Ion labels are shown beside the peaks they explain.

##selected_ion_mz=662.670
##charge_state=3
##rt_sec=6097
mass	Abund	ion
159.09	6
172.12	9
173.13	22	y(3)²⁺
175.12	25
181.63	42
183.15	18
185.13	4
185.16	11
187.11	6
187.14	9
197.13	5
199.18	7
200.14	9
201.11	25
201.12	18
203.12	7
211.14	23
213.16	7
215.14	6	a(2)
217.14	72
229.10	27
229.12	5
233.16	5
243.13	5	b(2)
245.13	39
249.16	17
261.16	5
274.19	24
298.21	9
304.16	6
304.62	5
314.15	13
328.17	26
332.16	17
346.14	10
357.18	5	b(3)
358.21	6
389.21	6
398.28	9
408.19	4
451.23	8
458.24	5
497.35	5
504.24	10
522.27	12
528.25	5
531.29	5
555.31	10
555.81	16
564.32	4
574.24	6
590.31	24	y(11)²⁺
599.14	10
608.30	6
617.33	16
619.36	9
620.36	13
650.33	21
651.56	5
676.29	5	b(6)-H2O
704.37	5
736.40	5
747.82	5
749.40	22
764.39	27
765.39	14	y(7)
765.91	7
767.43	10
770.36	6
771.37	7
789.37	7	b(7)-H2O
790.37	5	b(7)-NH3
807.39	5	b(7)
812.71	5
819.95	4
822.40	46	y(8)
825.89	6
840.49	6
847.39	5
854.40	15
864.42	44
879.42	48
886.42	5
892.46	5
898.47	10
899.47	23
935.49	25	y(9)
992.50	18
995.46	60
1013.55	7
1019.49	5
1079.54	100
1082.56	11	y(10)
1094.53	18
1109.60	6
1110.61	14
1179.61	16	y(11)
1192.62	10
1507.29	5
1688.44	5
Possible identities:
  ELNSYSIPFLGSDMSVVK (prob. 90%)
Matched intensity: 14% | Backbone bonds with an ion: 8 of 17
Likely co-fragmented peptide: MLSLDFLDDVR, 2+, precursor 662.34. Ions: y(1) = 175.12; b(2) = 245.13; y(2) = 274.19; b(3) = 332.16; y(3) = 389.21; y(4) = 504.24; y(5) = 617.33; y(6) = 764.39; y(7) = 879.42; y(8) = 992.50; y(9) = 1079.54; y(10) = 1192.62

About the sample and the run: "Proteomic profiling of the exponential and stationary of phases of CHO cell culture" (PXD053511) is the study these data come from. Sample: Cricetulus griseus. Recorded for this sample: strain: CHO-K1GS (non-antibody producing); material: cell pellet; medium: CD FortiCHO with 4 mM L-glutamine; treatment: cycloheximide before harvest; dose: 100 µg/ml for 5 min; time: 96 h (exponential phase). Enzymatic digestion was performed using trypsin. Instrument: Orbitrap Eclipse; fragmentation: HCD.